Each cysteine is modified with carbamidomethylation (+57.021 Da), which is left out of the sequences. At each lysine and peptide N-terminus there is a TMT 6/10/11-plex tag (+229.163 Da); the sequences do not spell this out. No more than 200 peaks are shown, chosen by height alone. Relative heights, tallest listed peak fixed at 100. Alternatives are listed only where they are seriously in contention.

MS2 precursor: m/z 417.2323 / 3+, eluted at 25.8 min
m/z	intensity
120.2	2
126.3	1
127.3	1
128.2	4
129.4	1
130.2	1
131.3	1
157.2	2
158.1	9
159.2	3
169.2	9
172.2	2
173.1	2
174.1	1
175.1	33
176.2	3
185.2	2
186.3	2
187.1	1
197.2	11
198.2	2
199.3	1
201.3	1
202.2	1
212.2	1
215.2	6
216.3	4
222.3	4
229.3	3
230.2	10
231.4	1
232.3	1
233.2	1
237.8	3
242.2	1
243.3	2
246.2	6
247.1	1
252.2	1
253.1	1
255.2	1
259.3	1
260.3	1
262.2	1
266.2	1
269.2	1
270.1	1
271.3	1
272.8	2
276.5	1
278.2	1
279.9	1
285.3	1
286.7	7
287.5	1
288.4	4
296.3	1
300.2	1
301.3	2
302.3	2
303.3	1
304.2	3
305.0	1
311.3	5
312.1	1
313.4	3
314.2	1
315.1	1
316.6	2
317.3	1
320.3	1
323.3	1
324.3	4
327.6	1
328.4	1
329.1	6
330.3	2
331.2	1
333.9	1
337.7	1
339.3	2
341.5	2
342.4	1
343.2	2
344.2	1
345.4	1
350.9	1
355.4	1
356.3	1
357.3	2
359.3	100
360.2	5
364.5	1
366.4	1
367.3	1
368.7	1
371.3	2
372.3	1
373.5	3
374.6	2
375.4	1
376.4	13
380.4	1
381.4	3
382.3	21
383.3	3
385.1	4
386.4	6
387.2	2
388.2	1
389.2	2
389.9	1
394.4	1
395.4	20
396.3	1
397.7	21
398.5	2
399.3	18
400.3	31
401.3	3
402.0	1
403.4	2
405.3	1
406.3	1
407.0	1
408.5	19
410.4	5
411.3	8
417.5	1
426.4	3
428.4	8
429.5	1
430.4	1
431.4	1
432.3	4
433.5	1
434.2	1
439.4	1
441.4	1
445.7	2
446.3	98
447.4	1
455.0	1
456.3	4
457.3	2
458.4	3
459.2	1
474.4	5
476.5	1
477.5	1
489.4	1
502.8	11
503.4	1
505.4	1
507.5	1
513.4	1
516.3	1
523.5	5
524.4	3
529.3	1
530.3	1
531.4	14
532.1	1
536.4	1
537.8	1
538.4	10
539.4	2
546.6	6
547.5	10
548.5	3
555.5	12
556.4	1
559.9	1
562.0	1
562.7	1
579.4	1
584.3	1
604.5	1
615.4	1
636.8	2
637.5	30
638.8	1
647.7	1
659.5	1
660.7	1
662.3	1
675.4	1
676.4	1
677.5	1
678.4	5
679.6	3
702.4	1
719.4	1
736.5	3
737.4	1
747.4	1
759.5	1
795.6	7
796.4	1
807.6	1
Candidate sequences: {"GREFGN[+0.9840]LAR": "99%"}
PTMs: deamidation on N6
Molecular formula: C51[13C]4H89N16[15N]O16
Matched intensity: 39%
Backbone bonds with an ion: 6 of 8
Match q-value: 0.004
From protein: Cytochrome b-c1 complex subunit 8 (Uqcrq, Q9CQ69)
Residues: 2-10
Taxon: Mus musculus
Explained peaks:
y1: 175.1
y2: 246.2
y3: 359.3
y4: 474.4
y5: 531.4
y6: 678.4
b6++: 446.3
b7++: 502.8
b8++: 538.4
y1-NH3: 158.1
y7-H2O++: 395.4
b3-NH3: 555.5
imm. F: 120.2
b3-NH3 iso1: 556.4

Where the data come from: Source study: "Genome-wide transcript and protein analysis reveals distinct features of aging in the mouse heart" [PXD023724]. The sample material stems from Mus musculus. Conditions of this sample: strain: Diversity Outbred; material: heart; mixed in run: 10 mice of ages 6, 12 and 18 months, both sexes. Digest: trypsin. Run on Orbitrap Fusion, fragmented with CID. The fragment scans are low resolution (about ±0.5 m/z).